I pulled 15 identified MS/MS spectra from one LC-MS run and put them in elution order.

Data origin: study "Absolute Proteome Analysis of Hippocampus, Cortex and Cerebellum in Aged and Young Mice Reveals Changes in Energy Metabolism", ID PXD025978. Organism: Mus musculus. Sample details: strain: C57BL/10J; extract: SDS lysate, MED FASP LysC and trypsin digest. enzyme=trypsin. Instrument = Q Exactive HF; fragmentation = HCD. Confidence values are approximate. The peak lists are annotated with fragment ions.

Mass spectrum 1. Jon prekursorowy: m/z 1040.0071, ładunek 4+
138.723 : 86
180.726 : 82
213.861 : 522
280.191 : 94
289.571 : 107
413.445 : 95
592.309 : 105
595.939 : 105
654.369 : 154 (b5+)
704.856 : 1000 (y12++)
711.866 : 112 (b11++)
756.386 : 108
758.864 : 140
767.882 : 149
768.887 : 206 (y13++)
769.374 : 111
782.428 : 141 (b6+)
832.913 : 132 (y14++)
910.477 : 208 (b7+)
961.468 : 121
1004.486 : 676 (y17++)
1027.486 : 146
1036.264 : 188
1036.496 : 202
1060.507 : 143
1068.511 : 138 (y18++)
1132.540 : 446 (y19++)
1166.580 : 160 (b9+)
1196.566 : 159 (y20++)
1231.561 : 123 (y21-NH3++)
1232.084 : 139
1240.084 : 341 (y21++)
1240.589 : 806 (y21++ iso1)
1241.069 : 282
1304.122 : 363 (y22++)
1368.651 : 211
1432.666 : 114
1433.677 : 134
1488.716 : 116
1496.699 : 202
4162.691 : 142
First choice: IQRQQQQQQQQQQSQQQSQQQQPQSSQGTRYQTR
Confidence: strong, 90%
Alternatives: none

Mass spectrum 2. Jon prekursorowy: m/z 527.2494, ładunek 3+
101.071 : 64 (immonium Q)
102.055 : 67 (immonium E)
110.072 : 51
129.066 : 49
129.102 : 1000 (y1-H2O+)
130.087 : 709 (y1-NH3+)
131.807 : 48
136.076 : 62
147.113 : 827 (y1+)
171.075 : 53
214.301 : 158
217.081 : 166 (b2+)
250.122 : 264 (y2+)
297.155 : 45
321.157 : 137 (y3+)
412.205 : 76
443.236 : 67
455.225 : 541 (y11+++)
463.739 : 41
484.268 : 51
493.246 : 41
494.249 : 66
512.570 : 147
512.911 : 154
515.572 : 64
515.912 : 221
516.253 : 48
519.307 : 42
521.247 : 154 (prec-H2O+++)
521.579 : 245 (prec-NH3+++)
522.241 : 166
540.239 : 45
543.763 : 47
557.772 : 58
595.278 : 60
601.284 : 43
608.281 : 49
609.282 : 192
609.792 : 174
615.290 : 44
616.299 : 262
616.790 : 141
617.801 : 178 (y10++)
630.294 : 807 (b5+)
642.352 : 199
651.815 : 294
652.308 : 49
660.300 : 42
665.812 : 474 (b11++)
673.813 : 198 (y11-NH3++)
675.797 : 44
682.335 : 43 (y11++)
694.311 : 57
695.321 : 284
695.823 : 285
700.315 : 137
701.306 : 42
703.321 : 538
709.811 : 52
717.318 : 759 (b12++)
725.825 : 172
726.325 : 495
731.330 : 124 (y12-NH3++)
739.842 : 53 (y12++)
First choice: TDEQRCRLQEACK
Confidence: very strong, 99%
Alternatives: none

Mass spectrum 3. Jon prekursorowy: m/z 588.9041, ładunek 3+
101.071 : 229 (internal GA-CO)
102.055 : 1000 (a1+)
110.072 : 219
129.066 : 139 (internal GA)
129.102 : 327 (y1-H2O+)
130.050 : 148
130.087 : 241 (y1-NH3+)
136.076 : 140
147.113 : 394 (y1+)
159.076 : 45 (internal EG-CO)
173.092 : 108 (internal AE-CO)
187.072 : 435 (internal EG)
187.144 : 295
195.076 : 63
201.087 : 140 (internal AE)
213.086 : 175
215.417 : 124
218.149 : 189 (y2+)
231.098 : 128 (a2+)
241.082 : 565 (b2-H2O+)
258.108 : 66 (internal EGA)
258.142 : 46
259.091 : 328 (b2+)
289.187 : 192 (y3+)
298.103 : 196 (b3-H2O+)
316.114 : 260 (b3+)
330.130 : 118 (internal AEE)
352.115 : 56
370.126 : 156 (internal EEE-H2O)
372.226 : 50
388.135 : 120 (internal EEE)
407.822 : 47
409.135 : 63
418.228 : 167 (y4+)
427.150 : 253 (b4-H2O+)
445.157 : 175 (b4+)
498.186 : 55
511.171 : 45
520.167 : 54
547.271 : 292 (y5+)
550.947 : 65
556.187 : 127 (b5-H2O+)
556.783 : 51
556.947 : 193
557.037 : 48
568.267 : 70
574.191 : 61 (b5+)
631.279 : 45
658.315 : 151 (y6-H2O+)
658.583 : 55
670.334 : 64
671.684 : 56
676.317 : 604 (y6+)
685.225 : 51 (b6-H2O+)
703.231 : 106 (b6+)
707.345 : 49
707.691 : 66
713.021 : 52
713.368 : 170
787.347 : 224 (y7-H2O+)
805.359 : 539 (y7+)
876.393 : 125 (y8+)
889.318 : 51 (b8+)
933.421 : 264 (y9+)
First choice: EEGEEEEGAEEEEAAK
Confidence: very strong, 99%
Alternatives: none

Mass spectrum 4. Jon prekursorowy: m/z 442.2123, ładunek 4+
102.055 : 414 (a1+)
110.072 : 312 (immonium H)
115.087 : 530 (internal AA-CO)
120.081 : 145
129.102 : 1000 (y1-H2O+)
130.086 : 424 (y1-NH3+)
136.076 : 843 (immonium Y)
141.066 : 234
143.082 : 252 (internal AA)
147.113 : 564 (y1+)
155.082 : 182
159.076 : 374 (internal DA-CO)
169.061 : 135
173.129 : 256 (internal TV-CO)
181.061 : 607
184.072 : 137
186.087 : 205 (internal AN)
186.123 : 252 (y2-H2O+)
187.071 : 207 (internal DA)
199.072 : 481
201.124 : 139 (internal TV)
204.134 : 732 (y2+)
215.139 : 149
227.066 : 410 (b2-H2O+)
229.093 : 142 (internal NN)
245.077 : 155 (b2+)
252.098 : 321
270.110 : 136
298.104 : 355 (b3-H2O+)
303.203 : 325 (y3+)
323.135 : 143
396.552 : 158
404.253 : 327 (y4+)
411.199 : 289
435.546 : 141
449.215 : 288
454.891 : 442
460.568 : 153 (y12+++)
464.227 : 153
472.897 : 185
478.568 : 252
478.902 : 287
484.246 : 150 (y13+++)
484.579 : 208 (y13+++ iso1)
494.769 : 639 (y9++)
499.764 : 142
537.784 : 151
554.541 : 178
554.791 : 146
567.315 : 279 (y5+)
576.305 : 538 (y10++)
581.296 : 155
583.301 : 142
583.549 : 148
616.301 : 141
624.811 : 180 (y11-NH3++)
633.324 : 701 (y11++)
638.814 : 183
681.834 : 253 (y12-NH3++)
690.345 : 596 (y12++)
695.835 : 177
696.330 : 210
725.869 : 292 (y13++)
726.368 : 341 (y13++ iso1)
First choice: EDAANNYARGHYTVGK
Confidence: very strong, 99%
Alternatives: none

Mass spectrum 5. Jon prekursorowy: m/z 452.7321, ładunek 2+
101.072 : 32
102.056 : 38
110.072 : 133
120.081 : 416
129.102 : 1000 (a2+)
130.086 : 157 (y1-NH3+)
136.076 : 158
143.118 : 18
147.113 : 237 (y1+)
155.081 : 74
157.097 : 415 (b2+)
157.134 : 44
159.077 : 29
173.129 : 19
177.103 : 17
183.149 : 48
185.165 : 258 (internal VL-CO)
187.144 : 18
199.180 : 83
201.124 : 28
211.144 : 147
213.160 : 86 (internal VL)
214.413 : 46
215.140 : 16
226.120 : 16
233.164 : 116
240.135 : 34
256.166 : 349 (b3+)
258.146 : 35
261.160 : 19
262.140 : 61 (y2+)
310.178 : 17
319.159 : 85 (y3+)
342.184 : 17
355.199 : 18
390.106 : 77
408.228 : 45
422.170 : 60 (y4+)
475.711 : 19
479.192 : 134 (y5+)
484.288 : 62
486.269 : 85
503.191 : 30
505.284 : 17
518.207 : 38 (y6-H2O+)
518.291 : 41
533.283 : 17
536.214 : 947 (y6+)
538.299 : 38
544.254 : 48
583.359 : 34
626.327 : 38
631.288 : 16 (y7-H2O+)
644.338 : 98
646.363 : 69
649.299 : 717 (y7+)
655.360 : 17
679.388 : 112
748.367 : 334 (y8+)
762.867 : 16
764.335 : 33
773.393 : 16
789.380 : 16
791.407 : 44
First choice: GVVLGGCGDK
Confidence: very strong, 99%
Alternatives: none

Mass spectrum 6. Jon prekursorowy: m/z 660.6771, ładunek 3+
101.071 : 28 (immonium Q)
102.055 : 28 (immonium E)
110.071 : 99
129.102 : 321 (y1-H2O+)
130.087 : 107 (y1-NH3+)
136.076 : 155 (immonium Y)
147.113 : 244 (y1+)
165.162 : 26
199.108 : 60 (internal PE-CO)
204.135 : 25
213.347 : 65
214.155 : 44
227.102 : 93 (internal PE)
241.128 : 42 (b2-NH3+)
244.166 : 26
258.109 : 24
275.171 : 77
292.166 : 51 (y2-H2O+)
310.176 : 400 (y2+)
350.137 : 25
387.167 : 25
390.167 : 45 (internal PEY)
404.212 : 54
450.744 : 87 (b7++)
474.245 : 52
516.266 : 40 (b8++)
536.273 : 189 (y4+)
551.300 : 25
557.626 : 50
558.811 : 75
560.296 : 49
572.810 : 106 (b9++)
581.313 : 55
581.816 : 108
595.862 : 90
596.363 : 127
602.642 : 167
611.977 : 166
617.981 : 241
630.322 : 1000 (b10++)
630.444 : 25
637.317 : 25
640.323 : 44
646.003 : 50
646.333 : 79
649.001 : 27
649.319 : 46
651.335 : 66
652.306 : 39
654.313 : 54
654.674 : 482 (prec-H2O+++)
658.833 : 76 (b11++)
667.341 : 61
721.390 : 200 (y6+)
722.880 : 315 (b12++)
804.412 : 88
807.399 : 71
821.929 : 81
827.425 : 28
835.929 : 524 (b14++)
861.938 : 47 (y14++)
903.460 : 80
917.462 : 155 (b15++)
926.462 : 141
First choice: TRIQNMRMIDGKPEYK
Confidence: very strong, 99%
Alternatives: none

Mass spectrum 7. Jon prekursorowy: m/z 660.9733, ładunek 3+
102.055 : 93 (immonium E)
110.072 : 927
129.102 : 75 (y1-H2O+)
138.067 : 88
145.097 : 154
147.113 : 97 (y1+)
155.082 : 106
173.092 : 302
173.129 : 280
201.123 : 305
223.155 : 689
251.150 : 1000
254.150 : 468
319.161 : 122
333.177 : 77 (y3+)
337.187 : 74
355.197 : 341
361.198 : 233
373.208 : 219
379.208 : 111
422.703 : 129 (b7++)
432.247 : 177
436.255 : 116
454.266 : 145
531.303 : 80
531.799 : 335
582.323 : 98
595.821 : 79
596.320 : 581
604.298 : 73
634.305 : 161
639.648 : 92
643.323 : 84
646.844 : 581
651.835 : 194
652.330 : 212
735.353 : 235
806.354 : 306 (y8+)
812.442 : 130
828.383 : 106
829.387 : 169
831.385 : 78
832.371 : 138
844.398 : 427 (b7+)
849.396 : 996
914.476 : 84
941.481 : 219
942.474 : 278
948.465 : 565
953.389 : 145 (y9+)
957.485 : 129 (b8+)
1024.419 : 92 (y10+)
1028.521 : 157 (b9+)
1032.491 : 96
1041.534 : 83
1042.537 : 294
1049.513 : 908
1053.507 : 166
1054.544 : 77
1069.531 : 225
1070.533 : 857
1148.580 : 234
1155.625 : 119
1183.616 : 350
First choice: LCRVEQDLAM(+15.99)GTDAEGEK
Confidence: strong, 90%
Alternatives: none

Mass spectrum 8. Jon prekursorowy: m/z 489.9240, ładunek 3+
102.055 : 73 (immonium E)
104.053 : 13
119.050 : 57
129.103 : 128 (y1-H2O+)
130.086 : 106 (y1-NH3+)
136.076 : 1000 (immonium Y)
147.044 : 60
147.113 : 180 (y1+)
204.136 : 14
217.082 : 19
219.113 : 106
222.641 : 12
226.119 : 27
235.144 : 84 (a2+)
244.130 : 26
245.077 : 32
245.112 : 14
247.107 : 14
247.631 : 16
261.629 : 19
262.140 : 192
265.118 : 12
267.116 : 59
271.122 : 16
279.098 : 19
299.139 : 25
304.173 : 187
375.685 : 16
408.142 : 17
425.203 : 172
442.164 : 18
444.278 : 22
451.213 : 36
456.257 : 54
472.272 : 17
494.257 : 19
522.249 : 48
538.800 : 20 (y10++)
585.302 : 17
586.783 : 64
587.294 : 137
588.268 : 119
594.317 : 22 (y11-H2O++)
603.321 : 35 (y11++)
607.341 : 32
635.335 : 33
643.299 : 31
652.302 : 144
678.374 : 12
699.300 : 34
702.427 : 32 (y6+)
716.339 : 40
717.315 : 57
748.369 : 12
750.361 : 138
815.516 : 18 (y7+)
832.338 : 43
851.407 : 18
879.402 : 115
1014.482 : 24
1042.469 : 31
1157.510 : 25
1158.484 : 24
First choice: YVECSALTQRGLK
Confidence: strong, 90%
Alternatives: none

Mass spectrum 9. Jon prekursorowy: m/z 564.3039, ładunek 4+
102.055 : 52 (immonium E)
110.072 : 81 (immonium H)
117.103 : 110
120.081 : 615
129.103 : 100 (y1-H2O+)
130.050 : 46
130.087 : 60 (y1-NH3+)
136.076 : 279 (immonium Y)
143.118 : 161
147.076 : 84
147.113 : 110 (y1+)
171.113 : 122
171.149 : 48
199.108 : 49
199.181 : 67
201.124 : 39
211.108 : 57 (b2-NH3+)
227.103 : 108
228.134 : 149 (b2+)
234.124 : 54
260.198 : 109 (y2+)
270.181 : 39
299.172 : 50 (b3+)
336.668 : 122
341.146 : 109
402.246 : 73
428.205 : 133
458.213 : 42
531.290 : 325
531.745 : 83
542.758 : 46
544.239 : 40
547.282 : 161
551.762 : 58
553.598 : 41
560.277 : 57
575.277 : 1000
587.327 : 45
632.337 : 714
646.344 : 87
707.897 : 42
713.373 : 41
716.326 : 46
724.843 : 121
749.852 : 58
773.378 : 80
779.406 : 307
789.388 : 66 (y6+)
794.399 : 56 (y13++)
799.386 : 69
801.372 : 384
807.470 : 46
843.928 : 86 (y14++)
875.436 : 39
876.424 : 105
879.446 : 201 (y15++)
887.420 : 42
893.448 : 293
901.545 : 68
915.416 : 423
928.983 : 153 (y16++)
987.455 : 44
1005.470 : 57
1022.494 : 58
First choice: VQAVVAVARELEAENYHDIK
Confidence: strong, 90%
Alternatives: none

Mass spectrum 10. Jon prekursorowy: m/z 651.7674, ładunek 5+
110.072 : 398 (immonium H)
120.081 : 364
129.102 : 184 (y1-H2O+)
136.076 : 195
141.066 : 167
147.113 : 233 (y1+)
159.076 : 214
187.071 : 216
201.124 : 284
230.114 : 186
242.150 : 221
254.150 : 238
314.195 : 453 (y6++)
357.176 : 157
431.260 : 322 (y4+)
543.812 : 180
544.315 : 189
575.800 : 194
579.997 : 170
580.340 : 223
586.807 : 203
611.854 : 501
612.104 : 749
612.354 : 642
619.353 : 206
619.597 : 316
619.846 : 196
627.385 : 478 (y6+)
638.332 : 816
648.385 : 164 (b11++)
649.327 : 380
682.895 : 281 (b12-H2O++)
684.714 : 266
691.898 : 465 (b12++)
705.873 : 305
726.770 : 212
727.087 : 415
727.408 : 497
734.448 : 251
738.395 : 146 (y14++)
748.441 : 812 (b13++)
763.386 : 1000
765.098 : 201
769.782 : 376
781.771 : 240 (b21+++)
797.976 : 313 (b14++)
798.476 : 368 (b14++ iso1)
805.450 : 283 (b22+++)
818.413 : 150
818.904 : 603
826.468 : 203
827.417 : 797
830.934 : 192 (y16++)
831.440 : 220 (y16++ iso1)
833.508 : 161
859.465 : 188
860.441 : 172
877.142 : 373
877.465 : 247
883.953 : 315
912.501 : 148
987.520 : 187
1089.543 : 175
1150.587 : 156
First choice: INRVTNRNITLSLVANPSHLEAVDPVVQGK
Confidence: strong, 90%
Alternatives: none

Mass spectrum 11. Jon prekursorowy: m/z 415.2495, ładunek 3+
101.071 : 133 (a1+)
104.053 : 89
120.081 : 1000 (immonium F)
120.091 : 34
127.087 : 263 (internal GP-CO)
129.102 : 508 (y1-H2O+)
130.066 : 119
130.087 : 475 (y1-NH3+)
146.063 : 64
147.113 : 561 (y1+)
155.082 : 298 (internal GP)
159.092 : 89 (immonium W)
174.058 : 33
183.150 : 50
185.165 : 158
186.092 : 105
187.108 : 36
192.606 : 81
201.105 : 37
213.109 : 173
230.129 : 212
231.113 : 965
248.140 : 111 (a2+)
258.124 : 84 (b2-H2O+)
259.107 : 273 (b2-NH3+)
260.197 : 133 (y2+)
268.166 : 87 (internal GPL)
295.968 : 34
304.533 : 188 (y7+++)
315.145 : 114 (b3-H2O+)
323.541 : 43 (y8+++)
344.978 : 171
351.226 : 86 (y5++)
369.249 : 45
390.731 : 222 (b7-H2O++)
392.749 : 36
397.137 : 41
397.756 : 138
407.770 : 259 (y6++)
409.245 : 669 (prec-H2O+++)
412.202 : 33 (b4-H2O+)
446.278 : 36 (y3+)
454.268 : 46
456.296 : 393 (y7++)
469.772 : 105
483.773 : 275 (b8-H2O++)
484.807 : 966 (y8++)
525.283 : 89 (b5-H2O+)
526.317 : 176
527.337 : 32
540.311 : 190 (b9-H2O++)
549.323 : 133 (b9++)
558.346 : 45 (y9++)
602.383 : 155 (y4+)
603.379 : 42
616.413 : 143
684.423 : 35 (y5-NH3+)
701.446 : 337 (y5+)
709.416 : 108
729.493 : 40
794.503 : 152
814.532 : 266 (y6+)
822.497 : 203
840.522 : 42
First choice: QFGPLVRWLK
Confidence: very strong, 99%
Alternatives: none

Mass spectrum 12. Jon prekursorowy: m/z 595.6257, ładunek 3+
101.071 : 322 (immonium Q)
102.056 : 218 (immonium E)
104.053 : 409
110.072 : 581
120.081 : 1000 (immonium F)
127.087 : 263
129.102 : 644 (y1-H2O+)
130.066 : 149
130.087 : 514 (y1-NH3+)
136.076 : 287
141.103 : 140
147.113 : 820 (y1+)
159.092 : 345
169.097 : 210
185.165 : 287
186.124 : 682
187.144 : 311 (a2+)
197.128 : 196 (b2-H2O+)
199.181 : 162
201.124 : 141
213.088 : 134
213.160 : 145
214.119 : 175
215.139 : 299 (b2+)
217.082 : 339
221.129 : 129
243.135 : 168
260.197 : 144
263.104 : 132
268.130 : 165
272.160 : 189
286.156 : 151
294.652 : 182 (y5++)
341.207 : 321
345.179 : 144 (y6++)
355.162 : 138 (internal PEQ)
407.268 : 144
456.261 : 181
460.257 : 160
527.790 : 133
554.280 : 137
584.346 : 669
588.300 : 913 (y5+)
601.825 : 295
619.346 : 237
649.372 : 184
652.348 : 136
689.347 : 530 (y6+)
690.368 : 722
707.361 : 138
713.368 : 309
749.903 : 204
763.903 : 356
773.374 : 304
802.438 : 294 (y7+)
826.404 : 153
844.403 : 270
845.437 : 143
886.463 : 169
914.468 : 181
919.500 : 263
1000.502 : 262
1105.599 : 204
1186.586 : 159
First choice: LTDFGFCAQITPEQSK
Confidence: strong, 90%
Alternatives: none
Probable second peptide in the scan: RGIEKPPFELPDFIK, 3+, precursor 596.01. Ions: y2+ 260.197, y3+ 407.268, b4+ 456.261, y5+ 619.346, y9+ 1105.599

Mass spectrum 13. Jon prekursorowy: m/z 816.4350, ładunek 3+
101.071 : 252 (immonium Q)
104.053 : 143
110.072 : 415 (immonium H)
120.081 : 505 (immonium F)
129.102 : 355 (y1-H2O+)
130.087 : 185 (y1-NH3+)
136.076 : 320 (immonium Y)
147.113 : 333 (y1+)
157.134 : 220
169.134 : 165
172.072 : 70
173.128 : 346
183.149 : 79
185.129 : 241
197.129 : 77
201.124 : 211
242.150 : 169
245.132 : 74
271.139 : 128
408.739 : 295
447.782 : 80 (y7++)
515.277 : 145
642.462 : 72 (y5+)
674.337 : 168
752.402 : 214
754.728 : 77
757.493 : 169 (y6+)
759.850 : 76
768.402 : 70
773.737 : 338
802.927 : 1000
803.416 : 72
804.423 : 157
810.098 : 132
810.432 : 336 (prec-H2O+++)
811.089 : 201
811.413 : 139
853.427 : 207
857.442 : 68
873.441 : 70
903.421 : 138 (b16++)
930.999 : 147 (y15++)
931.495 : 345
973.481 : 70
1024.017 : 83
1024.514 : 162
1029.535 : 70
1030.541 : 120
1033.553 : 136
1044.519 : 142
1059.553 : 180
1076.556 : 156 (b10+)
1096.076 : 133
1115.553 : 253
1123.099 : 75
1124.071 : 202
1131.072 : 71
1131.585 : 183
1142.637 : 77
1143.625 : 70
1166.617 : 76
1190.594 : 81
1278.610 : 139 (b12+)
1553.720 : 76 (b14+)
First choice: (-17.03)-QALSGFGYRLSDQFHDILIRK
Confidence: strong, 90%
Alternatives: none

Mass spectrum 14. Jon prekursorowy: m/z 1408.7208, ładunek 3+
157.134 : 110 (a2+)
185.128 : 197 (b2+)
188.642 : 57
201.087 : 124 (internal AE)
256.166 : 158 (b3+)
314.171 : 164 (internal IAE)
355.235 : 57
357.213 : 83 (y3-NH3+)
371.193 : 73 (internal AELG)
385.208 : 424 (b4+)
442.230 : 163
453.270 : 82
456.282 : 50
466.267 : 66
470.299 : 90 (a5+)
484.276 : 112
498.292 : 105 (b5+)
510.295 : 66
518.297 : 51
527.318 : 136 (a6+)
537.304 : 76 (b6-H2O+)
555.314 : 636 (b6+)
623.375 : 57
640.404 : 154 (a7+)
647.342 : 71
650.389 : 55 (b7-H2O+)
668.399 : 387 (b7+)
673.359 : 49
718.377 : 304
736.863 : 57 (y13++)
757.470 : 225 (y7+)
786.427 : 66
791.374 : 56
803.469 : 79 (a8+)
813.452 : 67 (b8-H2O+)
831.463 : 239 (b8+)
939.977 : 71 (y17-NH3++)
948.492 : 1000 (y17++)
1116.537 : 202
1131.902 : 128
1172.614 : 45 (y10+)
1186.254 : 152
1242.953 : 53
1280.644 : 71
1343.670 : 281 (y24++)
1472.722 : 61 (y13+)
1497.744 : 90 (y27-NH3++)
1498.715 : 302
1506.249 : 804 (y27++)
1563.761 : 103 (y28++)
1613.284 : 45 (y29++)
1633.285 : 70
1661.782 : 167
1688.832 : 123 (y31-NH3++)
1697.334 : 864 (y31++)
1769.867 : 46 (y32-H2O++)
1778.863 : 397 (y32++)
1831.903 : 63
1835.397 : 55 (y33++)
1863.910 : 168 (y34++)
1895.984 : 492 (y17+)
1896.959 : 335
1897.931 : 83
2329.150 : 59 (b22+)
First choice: AIAELGIYPAVDPLDSTSRIMDPNIVGNEHYDVARGVQK
Confidence: strong, 90%
Alternatives: none

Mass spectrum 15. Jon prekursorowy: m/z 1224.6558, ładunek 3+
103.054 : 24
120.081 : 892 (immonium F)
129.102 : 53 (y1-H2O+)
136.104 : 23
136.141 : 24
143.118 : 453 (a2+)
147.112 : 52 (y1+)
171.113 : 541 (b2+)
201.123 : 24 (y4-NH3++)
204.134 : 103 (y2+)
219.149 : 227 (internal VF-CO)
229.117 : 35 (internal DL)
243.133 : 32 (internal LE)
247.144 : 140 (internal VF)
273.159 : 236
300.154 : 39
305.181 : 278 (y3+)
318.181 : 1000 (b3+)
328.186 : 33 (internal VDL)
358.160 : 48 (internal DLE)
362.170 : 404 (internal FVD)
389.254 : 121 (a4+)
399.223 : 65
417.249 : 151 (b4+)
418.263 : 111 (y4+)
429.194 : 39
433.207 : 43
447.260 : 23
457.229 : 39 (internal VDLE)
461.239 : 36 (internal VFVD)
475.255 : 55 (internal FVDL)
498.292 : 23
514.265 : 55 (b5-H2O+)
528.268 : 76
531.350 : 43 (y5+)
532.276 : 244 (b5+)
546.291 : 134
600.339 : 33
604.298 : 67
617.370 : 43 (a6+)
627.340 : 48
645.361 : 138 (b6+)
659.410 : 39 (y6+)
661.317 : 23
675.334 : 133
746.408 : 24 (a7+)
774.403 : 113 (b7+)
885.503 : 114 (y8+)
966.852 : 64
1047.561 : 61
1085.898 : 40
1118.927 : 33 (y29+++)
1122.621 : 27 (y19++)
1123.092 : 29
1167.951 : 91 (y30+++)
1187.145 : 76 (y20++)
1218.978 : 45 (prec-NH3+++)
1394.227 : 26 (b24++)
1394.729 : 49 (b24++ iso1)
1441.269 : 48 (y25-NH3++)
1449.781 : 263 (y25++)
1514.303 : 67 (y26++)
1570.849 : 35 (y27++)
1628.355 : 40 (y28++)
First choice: AVFVDLEPTVIDEVRTGTYRQLFHPEQLITGK
Confidence: strong, 90%
Alternatives: none